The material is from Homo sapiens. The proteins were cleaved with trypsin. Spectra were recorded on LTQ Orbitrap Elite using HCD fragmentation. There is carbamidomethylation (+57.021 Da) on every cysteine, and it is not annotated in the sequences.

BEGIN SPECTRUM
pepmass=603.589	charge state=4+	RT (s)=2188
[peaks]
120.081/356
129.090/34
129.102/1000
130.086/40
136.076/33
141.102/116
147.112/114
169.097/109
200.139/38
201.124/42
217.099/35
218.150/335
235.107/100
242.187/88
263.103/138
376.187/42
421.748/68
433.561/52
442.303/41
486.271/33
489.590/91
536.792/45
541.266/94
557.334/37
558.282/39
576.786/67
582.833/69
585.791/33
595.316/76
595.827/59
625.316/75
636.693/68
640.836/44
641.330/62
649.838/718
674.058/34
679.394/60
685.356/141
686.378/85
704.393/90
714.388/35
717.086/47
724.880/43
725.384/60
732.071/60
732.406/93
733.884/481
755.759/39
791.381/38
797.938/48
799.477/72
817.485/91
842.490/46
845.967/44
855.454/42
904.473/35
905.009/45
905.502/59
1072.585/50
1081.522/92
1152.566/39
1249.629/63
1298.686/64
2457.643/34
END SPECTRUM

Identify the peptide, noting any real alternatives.
FDLKVTIKPAPETEKRPQDAK
Confidence: 0.99
Other possibilities: none

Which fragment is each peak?
129.10	y1-H2O
649.84	y11 2+
733.88	y13 2+
120.08	Imm-F
218.15	y2
685.36	y12 2+
263.10	b2
141.10	int PA-CO
147.11	y1
169.10	int PA
235.11	a2
541.27	y5-NH3
732.41	b19 3+ isotope
817.49	b7
489.59	y13 3+
704.39	b6
242.19	int LK
686.38	b6-H2O
799.48	b7-H2O
421.75	y7 2+
636.69	y17 3+
1298.69	y11
641.33	y11-NH3 2+
732.07	b19 3+
679.39	y18 3+
725.38	y13-NH3 2+
433.56	y11 3+
1072.59	y9
797.94	y14 2+
717.09	y19 3+
842.49	y7
536.79	y9 2+
905.01	y16 2+
640.84	y11-H2O 2+
845.97	y15-NH3 2+
724.88	y13-H2O 2+
376.19	b3
201.12	y2-NH3
442.30	int LKVT
130.09	y1-NH3
755.76	b20 3+
558.28	y5
200.14	y2-H2O
557.33	b10 2+
714.39	y6
486.27	y8 2+

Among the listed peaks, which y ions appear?
y1, y2, y5, y6, y7, y8, y9, y11, y12, y13, y14, y16, y17, y18 and y19.

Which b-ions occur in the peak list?
b2, b3, b6, b7, b10, b19 and b20.